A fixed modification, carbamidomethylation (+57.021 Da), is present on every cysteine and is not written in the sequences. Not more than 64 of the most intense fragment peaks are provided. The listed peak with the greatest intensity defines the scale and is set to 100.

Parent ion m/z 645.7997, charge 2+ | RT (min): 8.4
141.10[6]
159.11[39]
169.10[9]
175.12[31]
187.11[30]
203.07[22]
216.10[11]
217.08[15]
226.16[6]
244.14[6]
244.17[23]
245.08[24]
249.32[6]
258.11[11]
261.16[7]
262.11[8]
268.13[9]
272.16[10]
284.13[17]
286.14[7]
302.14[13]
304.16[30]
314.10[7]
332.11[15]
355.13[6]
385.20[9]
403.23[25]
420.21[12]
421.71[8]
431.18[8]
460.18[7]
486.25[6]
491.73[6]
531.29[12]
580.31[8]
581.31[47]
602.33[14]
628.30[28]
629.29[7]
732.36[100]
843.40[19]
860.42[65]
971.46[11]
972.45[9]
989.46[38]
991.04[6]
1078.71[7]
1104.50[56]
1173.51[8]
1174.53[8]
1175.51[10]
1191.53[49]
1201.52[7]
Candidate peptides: {"VSDEQSNQVER": "very strong, 99%"}
Mods: none
Chemical formula: C50H83N17O23
Calculated monoisotopic mass: 1289.5848 Da
Bond coverage: 9 of 10
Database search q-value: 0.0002
Stretches of unproven order: S6-N7
Explained peaks: 732.36 y6, 860.42 y7, 1104.50 y9, 1191.53 y10, 159.11 a2, 989.46 y8, 175.12 y1, 304.16 y2, 187.11 b2, 628.30 y5-NH3, 403.23 y3, 245.08 int. DE, 203.07 int. SD, 843.40 y7-NH3, 284.13 b3-H2O, 217.08 int. DE-CO, 332.11 int. SDE, 302.14 b3, 531.29 y4, 216.10 int. QS, 971.46 y8-H2O, 258.11 int. EQ, 169.10 b2-H2O, 972.45 y8-NH3, 431.18 b4, 421.71 y7-H2O^2, 1173.51 y10-H2O, 314.10 int. SDE-H2O

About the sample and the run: Protease used: trypsin. Fragment spectra were generated by HCD and measured on Orbitrap Exploris 240.